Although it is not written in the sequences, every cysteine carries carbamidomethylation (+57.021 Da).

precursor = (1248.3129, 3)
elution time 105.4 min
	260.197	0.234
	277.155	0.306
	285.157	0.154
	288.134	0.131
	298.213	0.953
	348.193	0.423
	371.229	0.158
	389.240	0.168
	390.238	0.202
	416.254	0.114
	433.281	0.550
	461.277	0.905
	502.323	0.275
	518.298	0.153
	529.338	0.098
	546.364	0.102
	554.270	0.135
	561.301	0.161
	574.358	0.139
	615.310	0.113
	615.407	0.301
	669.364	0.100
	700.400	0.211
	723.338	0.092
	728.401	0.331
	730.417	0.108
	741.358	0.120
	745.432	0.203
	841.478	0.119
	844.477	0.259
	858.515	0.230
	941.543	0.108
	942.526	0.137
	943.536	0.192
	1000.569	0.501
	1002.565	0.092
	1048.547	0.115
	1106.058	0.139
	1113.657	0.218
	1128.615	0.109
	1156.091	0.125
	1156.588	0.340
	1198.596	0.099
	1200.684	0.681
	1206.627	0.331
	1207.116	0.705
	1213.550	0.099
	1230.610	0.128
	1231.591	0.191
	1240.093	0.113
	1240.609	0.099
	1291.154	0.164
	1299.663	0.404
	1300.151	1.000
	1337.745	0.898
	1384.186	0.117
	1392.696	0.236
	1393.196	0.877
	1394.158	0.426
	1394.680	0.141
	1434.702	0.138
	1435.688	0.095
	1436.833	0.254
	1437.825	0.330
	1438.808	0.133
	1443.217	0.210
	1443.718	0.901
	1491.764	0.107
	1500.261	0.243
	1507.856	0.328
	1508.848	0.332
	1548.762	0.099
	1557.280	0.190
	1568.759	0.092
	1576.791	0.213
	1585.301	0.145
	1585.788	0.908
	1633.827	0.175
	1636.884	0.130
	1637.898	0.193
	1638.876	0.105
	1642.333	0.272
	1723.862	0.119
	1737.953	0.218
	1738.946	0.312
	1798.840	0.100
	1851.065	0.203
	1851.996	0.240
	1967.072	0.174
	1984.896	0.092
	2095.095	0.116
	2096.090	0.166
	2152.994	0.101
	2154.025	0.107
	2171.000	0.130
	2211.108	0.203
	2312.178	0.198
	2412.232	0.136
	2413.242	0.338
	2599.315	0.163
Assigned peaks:
ion	m/z
y2 +IK	260.197
y3 +E	389.240
y4 +L	502.323
y5 +I	615.407
y7 +ND	844.477
y8 +V	943.536
y9 +G	1000.569
y10 +L	1113.657
y11 +S	1200.684
y12 +H	1337.745
y12²⁺	669.364
y13 +V	1436.833
y14 +A	1507.856
y15 +E	1636.884
y16 +T	1737.953
y19 +EDL	2095.095
y21²⁺ +TD	1156.091
y22 +T	2412.232
y22²⁺	1206.627
y23²⁺ +W	1299.663
y24²⁺ +W	1392.696
y25²⁺ +T	1443.217
y28²⁺ +GNL	1585.301
b3 +IAL	298.213
b4 +Y	461.277
b5 +I	574.358
b7 +GN	745.432
b8 +L	858.515
y3-H2O	371.229
y23-NH3²⁺	1291.154
y24-NH3²⁺	1384.186
y25-NH3²⁺	1434.702
y28-NH3²⁺	1576.791
b7-NH3	728.401
b8-NH3	841.478
b9-H2O	941.543
b9-NH3	942.526
b10-NH3	1128.615
a4	433.281
a5	546.364
internal LY	277.155
internal IGN	285.157
internal TW	288.134
internal ALY	348.193
internal LYI	390.238
y13 iso1	1437.825
y14 iso1	1508.848
y15 iso1	1637.898
y16 iso1	1738.946
y19 iso1	2096.090
y22 iso1	2413.242
Peptide call: IALYIGNLTWWTTDEDLTEAVHSLGVNDILEIK
Confidence in the match: very high
Not ruled out: n/a
Elemental formula: C171H264N40O54 | Monoisotopic mass: 3741.9142 Da | Precursor mass error: +0.7 ppm | Share of listed intensity explained: 56% | Bonds covered: 24 of 32 | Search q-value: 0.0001 | From protein: Cleavage and polyadenylation specificity factor subunit 6 (CPSF6, Q16630) | Species: Homo sapiens

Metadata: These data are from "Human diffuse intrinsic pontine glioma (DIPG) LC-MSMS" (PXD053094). organism=Homo sapiens. Sample details: material: anti-Flag immunoprecipitate from whole-cell lysate; extract: Flag affinity pull-down, SDS-PAGE gel bands. Proteins were digested with trypsin. Tandem mass spectra were obtained on Q Exactive HF by means of HCD fragmentation.